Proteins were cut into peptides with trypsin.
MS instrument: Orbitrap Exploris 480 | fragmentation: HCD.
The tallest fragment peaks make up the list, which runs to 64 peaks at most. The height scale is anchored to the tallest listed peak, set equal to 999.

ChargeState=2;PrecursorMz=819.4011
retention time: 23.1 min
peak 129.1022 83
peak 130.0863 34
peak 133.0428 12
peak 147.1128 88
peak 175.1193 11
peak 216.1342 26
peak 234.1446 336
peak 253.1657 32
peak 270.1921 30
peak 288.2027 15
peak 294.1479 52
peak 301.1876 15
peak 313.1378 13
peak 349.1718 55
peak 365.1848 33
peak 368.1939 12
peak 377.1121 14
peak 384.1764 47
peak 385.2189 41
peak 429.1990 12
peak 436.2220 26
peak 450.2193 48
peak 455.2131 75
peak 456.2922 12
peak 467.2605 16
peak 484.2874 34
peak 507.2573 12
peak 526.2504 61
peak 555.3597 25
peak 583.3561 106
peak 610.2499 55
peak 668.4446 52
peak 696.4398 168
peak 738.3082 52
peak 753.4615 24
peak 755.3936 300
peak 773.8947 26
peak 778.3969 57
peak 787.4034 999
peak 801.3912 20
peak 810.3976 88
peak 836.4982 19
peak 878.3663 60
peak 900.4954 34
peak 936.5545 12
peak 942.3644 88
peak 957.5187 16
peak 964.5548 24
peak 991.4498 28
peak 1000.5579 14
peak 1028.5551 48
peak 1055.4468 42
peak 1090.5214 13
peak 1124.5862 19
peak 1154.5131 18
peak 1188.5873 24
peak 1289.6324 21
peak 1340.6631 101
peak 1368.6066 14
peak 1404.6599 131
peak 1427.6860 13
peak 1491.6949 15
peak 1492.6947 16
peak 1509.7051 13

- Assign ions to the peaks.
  [(147.1128, "y1 +K"), (234.1446, "y2 +S"), (349.1718, "y3 +D"), (450.2193, "y4 +T"), (610.2499, "y5 +C(cam)"), (738.3082, "y7 +GA"), (942.3644, "y9 +GM(ox)"), (1055.4468, "y10 +I"), (1154.5131, "y11 +V"), (1368.6066, "y13 +DV"), (270.1921, "b2 +LR"), (385.2189, "b3 +D"), (484.2874, "b4 +V"), (583.3561, "b5 +V"), (696.4398, "b6 +I"), (753.4615, "b7 +G"), (900.4954, "b8 +M(ox)"), (957.5187, "b9 +G"), (1028.5551, "b10 +A"), (1188.5873, "b11 +C(cam)"), (1289.6324, "b12 +T"), (1404.6599, "b13 +D"), (1491.6949, "b14 +S"), (129.1022, "y1-H2O"), (130.0863, "y1-NH3"), (216.1342, "y2-H2O"), (878.3663, "y9-CH4SO"), (991.4498, "y10-CH4SO"), (1090.5214, "y11-CH4SO"), (253.1657, "b2-NH3"), (368.1939, "b3-NH3"), (467.2605, "b4-NH3"), (836.4982, "b8-CH4SO"), (964.5548, "b10-CH4SO"), (1124.5862, "b11-CH4SO"), (1340.6631, "b13-CH4SO"), (1427.6860, "b14-CH4SO"), (456.2922, "a4"), (555.3597, "a5"), (668.4446, "a6"), (1000.5579, "a10"), (787.4034, "precursor-CH4SO++"), (810.3976, "precursor-H2O++"), (377.1121, "internal C(cam)TD"), (133.0428, "C(cam) immonium"), (1492.6947, "b14 isotope")]

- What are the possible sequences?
  1. LRDVVIGM(ox)GAC(cam)TDSK	99%

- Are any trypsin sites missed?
  missed=1; after R2.

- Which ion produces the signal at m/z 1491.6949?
  The ion b14 gives the peak at m/z 1491.6949; it corresponds to the first 14 residues (LRDVVIGMGACTDS), charge 1+.

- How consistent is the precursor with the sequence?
  The m/z calculates to 819.4029, so the error is -2.2 ppm.

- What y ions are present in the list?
  y1, y2, y3, y4, y5, y7, y9, y10, y11 and y13.